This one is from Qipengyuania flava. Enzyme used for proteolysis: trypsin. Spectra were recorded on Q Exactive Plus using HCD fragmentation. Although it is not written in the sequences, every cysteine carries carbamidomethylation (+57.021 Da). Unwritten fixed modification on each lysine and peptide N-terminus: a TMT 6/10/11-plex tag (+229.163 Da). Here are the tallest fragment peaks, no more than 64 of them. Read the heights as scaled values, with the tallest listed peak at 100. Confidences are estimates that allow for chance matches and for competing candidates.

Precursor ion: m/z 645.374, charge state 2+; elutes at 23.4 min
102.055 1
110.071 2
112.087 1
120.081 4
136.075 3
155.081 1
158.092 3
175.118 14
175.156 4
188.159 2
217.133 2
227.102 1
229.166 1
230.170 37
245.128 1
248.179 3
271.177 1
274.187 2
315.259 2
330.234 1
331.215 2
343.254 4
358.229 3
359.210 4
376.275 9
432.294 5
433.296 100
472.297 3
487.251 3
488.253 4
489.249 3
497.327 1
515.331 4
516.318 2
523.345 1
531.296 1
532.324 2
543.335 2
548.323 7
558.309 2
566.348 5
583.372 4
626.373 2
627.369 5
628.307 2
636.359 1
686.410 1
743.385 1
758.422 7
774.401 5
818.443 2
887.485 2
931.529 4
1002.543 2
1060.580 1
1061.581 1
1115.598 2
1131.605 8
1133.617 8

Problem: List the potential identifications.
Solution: ELATNPFLR
Chance of being right: 99%

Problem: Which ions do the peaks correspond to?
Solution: 102.06 [imm E], 112.09 [imm R-NH3], 120.08 [imm F], 158.09 [y1-NH3], 175.12 [y1], 230.17 [intact tag], 271.18 [y2-NH3], 331.22 [a1], 359.21 [b1], 472.30 [b2], 515.33 [a3], 532.32 [y4], 543.34 [b3], 626.37 [b4-H2O], 636.36 [precursor-H2O 2+], 758.42 [b5], 818.44 [y7], 931.53 [y8], 1002.54 [b7]

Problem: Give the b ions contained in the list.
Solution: b1, b2, b3, b5 and b7.

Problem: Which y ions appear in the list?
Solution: y1, y4, y7 and y8.